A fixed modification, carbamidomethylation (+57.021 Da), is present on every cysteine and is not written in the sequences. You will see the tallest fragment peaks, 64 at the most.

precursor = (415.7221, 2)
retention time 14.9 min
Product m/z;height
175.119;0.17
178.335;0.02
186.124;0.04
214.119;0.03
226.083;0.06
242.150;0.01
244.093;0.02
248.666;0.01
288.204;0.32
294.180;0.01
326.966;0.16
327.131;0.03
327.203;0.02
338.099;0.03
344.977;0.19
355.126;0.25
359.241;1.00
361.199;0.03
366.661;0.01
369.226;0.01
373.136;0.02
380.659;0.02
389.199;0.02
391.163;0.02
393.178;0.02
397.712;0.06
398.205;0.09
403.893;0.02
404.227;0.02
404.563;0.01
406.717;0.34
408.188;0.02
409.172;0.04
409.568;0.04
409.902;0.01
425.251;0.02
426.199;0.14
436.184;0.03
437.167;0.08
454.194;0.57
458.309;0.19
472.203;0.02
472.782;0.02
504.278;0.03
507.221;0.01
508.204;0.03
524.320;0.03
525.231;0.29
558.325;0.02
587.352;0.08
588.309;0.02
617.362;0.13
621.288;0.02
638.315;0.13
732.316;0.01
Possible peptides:
- ENEVALR (confidence 0.95)
Modifications: none; Monoisotopic mass: 829.4294 Da; Error: +0.3 ppm; Cleavages seen: 5 of 6; Measured neutral mass: 829.430 Da; Order taken from the database: E1-N2
What each peak is:
| m/z | ion |
|---|---|
| 175.12 | y1 |
| 226.08 | b2-H2O |
| 244.09 | b2 |
| 288.20 | y2 |
| 294.18 | y5++ |
| 355.13 | b3-H2O |
| 359.24 | y3 |
| 373.14 | b3 |
| 406.72 | prec-H2O++ |
| 454.19 | b4-H2O |
| 458.31 | y4 |
| 472.20 | b4 |
| 525.23 | b5-H2O |
| 587.35 | y5 |
| 638.32 | b6-H2O |

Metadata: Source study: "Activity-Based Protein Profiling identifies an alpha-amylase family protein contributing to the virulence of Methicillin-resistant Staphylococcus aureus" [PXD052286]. Species of origin: Staphylococcus aureus. Sample details: strain: USA300 JE2; material: cells; medium: tryptic soy agar with 100 mM MgCl2; time: 24 h growth; extract: streptavidin enrichment of probe-labelled proteins. For digestion, trypsin was used. Spectra from LTQ Orbitrap, fragmentation method CID.